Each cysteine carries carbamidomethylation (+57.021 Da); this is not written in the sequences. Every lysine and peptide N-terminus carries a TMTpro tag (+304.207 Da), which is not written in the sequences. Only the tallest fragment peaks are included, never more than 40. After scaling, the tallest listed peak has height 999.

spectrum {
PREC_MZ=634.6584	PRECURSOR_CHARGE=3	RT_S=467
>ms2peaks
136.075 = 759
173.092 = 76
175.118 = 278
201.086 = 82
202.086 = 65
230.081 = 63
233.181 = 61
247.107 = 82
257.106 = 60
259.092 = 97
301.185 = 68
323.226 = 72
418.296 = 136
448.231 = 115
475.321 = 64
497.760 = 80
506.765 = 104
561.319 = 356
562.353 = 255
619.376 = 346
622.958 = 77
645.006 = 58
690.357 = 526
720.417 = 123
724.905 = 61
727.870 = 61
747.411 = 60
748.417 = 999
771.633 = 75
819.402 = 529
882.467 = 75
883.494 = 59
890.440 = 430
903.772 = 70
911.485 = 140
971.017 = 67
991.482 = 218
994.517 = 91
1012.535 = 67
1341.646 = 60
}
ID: LGSGEYTAEELCIR
Est. probability: 99%
Modified residues: only the fixed ones
Chemical formula: C75[13C]7H133N19[15N]2O28S
Calculated monoisotopic mass: 1900.9525 Da
Bonds covered: 12 of 13
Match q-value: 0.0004
Precursor neutral mass: 1900.953 Da
Peak identities: 748.417 (b5); 136.075 (immonium Y); 819.402 (y6); 690.357 (y5); 890.440 (y7); 561.319 (y4); 619.376 (b4); 175.118 (y1); 562.353 (b3); 991.482 (y8); 911.485 (b6); 418.296 (b1); 720.417 (a5); 448.231 (y3); 259.092 (internal-EE); 994.517 (b7-H2O); 201.086 (internal-AE); 173.092 (internal-TA); 1012.535 (b7); 475.321 (b2); 1341.646 (b10)

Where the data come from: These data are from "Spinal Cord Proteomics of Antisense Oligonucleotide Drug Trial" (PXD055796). The biological source of the sample is Homo sapiens. The peptides come from proteins digested with trypsin. Fragmentation by HCD; spectra measured on Orbitrap Astral.